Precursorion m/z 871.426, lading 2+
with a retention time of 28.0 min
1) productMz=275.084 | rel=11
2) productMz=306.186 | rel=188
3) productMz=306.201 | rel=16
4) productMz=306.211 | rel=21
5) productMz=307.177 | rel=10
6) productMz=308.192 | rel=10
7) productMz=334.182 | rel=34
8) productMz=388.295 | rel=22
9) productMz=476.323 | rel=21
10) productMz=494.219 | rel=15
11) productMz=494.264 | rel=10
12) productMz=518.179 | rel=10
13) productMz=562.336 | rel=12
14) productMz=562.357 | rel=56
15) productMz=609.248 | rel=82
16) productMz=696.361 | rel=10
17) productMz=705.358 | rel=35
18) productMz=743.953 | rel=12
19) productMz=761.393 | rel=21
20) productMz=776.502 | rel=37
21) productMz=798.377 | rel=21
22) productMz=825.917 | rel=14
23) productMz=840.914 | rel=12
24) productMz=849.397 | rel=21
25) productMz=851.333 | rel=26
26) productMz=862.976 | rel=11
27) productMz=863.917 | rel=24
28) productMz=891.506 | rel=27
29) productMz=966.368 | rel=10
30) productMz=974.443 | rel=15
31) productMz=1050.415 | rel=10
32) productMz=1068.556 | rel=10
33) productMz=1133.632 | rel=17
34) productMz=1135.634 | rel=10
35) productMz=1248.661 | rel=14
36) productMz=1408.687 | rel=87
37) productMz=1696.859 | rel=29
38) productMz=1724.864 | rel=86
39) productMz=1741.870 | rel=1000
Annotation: 388.295 is y3; 562.357 is y5; 776.502 is y7; 891.506 is y8; 1133.632 is y10; 1248.661 is y11; 1408.687 is y12; 761.393 is y13^2; 334.182 is b2; 494.219 is b3; 609.248 is b4; 851.333 is b6; 966.368 is b7; 798.377 is b13^2; 306.186 is a2
Rank 1: (cam)-YIC(cam)DNQDTISSKLK
Estimated confidence: highly likely, 85%
Elemental formula: C73H120N20O27S
Calculated mass: 1740.8353 Da
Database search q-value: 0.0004
From protein: Albumin (ALB, P02769)
Position in protein: 286-299
Organism: Bos taurus
Order not fixed by the main ion series: N5-Q6, T8-I9, K12-L13

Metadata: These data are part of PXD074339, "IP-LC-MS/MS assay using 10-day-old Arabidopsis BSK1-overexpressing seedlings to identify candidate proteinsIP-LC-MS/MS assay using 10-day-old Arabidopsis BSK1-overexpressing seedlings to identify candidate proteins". The sample originates from Arabidopsis thaliana. Recorded for this sample: material: seedlings; time: 10 days; extract: anti-GFP immunoprecipitation. Proteolysis: trypsin. Instrument used: timsTOF Pro. Fragmentation used: CID.